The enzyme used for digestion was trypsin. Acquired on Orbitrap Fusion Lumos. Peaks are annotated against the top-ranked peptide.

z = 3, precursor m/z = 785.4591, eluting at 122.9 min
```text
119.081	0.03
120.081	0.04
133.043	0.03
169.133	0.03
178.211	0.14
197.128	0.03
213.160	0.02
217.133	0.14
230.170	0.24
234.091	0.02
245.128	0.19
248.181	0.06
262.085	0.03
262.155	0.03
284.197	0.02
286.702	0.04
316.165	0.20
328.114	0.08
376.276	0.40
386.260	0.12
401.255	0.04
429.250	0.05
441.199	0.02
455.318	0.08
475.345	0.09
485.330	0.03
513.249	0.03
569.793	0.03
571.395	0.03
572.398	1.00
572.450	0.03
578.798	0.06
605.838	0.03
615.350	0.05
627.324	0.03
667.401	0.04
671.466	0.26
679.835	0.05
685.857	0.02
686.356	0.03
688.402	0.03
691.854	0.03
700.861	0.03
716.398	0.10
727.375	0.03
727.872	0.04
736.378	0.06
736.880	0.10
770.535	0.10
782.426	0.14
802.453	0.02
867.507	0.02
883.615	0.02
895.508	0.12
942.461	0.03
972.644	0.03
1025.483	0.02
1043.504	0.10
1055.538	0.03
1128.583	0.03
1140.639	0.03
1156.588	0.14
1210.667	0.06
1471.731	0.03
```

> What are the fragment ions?
ion	m/z
y1	376.276
y2	475.345
y3	572.398
y3++	286.702
y4	671.466
y5	770.535
y6	883.615
b2	262.085
b4	716.398
b7	1043.504
b8	1156.588
b8++	578.798
b9++	627.324
b10++	700.861
b11++	736.378
b7-H2O++	513.249
b8-H2O++	569.793
b10-H2O++	691.854
b11-H2O++	727.375
a2	234.091
a4	688.402
int. VP-CO	169.133
int. VP	197.128
int. IV	213.160
int. PF-CO	217.133
int. PF	245.128
int. AIV	284.197
int. PFA	316.165
int. PDD	328.114
int. LPFA	429.250
int. PDDL	441.199
int. PK[+229.1629]	455.318
int. C[+57.0215]PK[+229.1629]	615.350
int. PK[+229.1629]PD	667.401
int. PK[+229.1629]PDD	782.426
int. PK[+229.1629]PDDL	895.508
Imm-F	120.081
Imm-C(cam)	133.043
cleaved tag	230.170
b11-H2O++ isotope	727.872
b11++ isotope	736.880

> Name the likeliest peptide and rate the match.
TC[+57.0215]PK[+229.1629]PDDLPFAIVVPVK[+229.1629] - 99%

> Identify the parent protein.
Beta-2-glycoprotein 1 (APOH, A0ABI7X0V5), residues 22 to 38.

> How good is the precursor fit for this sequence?
The mass error is +2.9 ppm, as the calculated m/z is 785.4568.

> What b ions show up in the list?
b2, b4, b7, b8, b9, b10 and b11.

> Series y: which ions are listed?
y1, y2, y3, y4, y5 and y6.